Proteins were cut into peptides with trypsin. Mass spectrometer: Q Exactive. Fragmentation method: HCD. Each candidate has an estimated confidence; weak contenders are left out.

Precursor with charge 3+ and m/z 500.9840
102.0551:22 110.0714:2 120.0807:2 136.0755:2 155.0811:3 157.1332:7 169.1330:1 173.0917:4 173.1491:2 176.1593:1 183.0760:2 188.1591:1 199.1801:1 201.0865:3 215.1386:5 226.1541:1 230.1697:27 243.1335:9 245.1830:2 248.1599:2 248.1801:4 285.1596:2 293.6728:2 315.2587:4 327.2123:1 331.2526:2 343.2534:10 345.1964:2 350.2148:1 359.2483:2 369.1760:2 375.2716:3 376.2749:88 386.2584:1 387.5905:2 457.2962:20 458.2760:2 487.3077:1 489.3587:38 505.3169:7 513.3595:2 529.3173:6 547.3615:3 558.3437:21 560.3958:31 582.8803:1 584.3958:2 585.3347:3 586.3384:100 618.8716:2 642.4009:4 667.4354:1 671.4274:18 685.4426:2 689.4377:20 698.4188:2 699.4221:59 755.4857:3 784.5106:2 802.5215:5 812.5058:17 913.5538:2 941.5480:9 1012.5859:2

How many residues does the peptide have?
Residues: 9.

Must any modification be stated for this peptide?
Yes - a TMT 6/10/11-plex tag on the N-terminus and a TMT 6/10/11-plex tag on K9.

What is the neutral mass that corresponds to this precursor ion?
In daltons, 1499.930, from (m/z − 1.00728) × 3.

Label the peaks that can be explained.
- b3, 586.3384
- y1, 376.2749
- b4, 699.4221
- y2, 489.3587
- y3, 560.3958
- whole tag, 230.1697
- E immonium, 102.0551
- a3, 558.3437
- y4, 689.4377
- b2, 457.2962
- y4-H2O, 671.4274
- b5, 812.5058
- b1, 343.2534
- b6, 941.5480
- int EL, 243.1335
- int EL-CO, 215.1386
- y5, 802.5215
- a1, 315.2587
- int EA-CO, 173.0917
- int EA, 201.0865
- y5-H2O, 784.5106
- b7, 1012.5859
- y1-NH3, 359.2483
- y2++, 245.1830
- int EA-H2O, 183.0760
- a6, 913.5538

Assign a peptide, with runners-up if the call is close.
(tmt)-LNELLEAIK(tmt)
P(correct): 0.99

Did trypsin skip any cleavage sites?
No, none.

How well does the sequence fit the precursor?
The mass error is -1.8 ppm, as the calculated m/z is 500.9849.

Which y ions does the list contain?
y1, y2, y3, y4 and y5.

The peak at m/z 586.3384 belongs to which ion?
mz=586.3384; ion=b3; description=the first 3 residues (LNE), charge 1+